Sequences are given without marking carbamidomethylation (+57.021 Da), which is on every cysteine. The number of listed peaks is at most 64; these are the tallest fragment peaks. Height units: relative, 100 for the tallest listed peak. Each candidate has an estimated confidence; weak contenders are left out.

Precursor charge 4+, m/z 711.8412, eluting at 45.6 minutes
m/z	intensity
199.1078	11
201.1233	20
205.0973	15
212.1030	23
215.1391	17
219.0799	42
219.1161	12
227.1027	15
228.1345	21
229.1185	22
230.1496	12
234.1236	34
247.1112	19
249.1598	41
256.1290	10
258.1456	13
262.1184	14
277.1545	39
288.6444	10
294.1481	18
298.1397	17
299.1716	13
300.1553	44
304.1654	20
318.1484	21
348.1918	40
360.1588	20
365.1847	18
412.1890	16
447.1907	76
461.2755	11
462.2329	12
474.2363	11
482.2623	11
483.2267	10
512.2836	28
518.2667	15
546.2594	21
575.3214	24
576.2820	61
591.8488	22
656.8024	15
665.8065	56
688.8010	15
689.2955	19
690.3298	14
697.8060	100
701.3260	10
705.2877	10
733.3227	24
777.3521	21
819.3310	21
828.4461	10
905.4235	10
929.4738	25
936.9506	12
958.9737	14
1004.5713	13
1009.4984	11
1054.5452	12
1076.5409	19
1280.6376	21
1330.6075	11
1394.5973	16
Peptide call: LYAINPEAGFFGVAPGTSM(ox)QSNPNAM(ox)K [99%]
Modifications: oxidation on M19 and oxidation on M26
Precursor error: +3.5 ppm
Organism: Thermoclostridium stercorarium
Explained peaks:
199.1078	11	n/a
201.1233	20	n/a
205.0973	15	n/a
212.1030	23	n/a
215.1391	17	n/a
219.0799	42	n/a
219.1161	12	n/a
227.1027	15	n/a
228.1345	21	int. GVA
229.1185	22	n/a
230.1496	12	y2-CH4SO
234.1236	34	n/a
247.1112	19	n/a
249.1598	41	a2
256.1290	10	int. PGT
258.1456	13	n/a
262.1184	14	n/a
277.1545	39	b2
288.6444	10	y5++
294.1481	18	y2
298.1397	17	int. PEA
299.1716	13	int. AIN
300.1553	44	n/a
304.1654	20	int. FGV
318.1484	21	n/a
348.1918	40	b3
360.1588	20	n/a
365.1847	18	y3
412.1890	16	n/a
447.1907	76	n/a
461.2755	11	b4
462.2329	12	int. YAIN
474.2363	11	n/a
482.2623	11	n/a
483.2267	10	n/a
512.2836	28	y5-CH4SO
518.2667	15	n/a
546.2594	21	n/a
575.3214	24	b5
576.2820	61	y5
591.8488	22	n/a
656.8024	15	n/a
665.8065	56	y13-CH4SO++
688.8010	15	y13-H2O++
689.2955	19	y13-NH3++
690.3298	14	y6
697.8060	100	y13++
701.3260	10	y14-CH4SO++
705.2877	10	n/a
733.3227	24	y14++
777.3521	21	y7
819.3310	21	n/a
828.4461	10	n/a
905.4235	10	y8
929.4738	25	b9
936.9506	12	n/a
958.9737	14	n/a
1004.5713	13	n/a
1009.4984	11	n/a
1054.5452	12	n/a
1076.5409	19	b10
1280.6376	21	b12
1330.6075	11	y13-CH4SO
1394.5973	16	y13

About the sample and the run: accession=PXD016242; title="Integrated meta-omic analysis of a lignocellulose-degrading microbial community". Proteolysis was carried out with trypsin. Tandem mass spectra were obtained on Q Exactive by means of HCD fragmentation.